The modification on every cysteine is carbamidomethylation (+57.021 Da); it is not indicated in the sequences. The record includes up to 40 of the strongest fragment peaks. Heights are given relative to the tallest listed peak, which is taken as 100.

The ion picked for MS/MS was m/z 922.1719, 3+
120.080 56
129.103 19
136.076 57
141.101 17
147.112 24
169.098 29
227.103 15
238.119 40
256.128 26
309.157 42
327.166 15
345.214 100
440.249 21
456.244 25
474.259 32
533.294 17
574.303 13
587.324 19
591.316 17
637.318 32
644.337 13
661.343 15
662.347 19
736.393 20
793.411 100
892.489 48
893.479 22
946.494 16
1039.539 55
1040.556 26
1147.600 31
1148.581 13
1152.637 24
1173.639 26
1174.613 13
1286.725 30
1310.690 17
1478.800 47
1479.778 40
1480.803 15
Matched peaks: immonium F 120.080, y1-18 129.103, immonium Y 136.076, internal-PA-28 141.101, y1 147.112, internal-PA 169.098, internal-EP 227.103, internal-PAS-18 238.119, internal-PAS 256.128, internal-PASA 327.166, y3 345.214, internal-PASAL 440.249, y4-18 456.244, y4 474.259, internal-PASALF 587.324, b6 591.316, y5 637.318, b7-18 644.337, b7 662.347, y6 736.393, y7 793.411, y8 892.489, b10 946.494, y9 1039.539, y10 1152.637, b13 1173.639, b14 1286.725, y12 1310.690, y14 1478.800
Rank 1: GLYSGLAGNIAGVLPASALFVGVYEPTK (prob. 99%)
Theoretical neutral mass: 2763.4847 Da | Explained intensity: 79% | Cleavages seen: 15 of 27 | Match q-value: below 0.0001

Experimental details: The material is from Arabidopsis thaliana. Sample details: strain: Col-0; material: seedling nuclei; time: 15-day-old seedlings; medium: MS medium with 1% sucrose; extract: nuclear protein extract. Proteins were proteolysed with trypsin. Run on Q Exactive Plus.